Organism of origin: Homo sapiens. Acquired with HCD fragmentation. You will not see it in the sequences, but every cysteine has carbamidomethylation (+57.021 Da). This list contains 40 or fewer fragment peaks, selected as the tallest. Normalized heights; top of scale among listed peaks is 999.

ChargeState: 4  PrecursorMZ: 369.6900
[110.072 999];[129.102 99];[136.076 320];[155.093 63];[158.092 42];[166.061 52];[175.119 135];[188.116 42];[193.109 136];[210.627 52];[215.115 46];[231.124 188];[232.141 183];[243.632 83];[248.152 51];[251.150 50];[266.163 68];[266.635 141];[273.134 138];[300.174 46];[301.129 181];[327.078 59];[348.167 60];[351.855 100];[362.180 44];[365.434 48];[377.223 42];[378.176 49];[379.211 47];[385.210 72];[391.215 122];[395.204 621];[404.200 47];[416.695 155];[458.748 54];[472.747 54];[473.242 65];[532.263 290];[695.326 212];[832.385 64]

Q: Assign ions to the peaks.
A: 110.072 Imm-H, 136.076 Imm-Y, 158.092 y1-NH3, 175.119 y1, 193.109 b3-H2O^2, 215.115 y2-NH3, 232.141 y2, 248.152 b2-H2O, 251.150 IH internal, 266.163 b2, 266.635 y4^2, 273.134 HY-CO internal, 301.129 HY internal, 348.167 y5^2, 365.434 p-NH3^4, 378.176 y3-NH3, 379.211 HQI internal, 385.210 b3-H2O, 391.215 b6^2, 395.204 y3, 404.200 y9^3, 416.695 y6^2, 472.747 b7^2, 473.242 y7^2, 532.263 y4, 695.326 y5, 832.385 y6

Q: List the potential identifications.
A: HKHQIHYHYGR
Est. probability: 0.99

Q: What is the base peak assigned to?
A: Peak m/z 110.072 -> Imm-H: the immonium ion of histidine.

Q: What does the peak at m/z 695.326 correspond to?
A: m/z 695.326: y5, the last 5 residues (YHYGR), charge 1+.

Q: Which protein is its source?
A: Interferon-induced protein with tetratricopeptide repeats 5 (IFIT5, Q13325), residues 374 to 384.